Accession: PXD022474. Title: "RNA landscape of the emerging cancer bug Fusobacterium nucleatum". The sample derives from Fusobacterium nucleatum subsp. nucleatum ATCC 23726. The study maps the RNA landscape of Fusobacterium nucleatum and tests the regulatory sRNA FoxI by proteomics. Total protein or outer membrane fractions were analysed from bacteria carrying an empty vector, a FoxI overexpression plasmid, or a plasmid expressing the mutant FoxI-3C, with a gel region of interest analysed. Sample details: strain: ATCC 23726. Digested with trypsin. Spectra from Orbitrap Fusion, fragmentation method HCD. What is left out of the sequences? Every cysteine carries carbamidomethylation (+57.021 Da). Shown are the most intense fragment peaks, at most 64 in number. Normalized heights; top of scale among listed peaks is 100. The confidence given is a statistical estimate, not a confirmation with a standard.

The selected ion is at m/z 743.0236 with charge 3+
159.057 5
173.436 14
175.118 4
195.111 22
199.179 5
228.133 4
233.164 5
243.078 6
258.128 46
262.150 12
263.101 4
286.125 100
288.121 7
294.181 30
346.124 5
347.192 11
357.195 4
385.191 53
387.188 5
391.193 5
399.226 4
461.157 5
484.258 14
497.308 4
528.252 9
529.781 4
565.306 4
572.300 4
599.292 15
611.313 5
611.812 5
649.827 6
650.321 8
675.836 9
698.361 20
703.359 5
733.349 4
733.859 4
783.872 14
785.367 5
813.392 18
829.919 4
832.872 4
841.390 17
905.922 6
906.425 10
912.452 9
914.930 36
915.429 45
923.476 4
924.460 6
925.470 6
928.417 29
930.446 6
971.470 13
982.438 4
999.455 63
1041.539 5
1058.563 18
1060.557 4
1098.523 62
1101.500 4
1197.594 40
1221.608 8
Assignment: GDIIFDTDEYPNRKTDAEK
Confidence: confident
Elemental formula: C96H147N25O36
Mass error: +2.2 ppm
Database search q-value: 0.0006
Protein match: Acetyl-CoA C-acetyltransferase (atoB, D5RE94)
Location: 210-228
Taxon: Fusobacterium nucleatum
Fragment assignments:
347.192 y3
399.226 b4
529.781 y9^2+
611.313 y10^2+
611.812 y10^2+ iso1
675.836 y11^2+
733.349 y12^2+
783.872 y13^2+
832.872 y14-NH3^2+
841.390 y14^2+
905.922 y15-H2O^2+
906.425 y15-NH3^2+
914.930 y15^2+
915.429 y15^2+ iso1
971.470 y16^2+
1041.539 y9-NH3
1058.563 y9
1221.608 y10